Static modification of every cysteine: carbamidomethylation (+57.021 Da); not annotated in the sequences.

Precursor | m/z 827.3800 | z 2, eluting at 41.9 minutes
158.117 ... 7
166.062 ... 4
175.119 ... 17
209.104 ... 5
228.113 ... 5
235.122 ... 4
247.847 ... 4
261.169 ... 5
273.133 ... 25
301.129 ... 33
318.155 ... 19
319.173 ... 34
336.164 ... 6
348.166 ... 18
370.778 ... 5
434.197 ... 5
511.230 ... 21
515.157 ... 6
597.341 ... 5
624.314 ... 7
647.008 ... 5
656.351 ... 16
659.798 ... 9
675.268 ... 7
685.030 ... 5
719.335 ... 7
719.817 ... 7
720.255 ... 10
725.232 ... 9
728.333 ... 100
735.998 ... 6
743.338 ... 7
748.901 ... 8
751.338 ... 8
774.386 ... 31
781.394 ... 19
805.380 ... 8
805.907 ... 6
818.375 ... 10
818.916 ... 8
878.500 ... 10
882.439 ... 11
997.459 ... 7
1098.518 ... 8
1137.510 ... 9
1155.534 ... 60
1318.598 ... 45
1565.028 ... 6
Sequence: TPHYGSQ(deam)TPLHDGSR
Confidence: 99%
Monoisotopic mass: 1652.7543 Da | Protein's organism: Homo sapiens | Observed mass: 1652.745 Da
Assigned peaks: y1 175.119, internal-HY-CO 273.133, internal-HY 301.129, b3-H2O 318.155, y3 319.173, b3 336.164, y4 434.197, y12(2+) 659.798, y13-H2O(2+) 719.335, y13-NH3(2+) 719.817, y13(2+) 728.333, y7 781.394, precursor-H2O(2+) 818.375, y8 882.439, y10 1098.518, y11 1155.534, y12 1318.598

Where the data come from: Source organism: Homo sapiens. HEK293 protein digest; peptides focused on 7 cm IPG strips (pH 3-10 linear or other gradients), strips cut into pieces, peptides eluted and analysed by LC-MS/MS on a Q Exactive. Conditions of this sample: run type: fraction series; strain: HEK293; material: cells; dose: 250 µg peptide; fraction: 06. The protease used was trypsin. The data were collected using HCD fragmentation.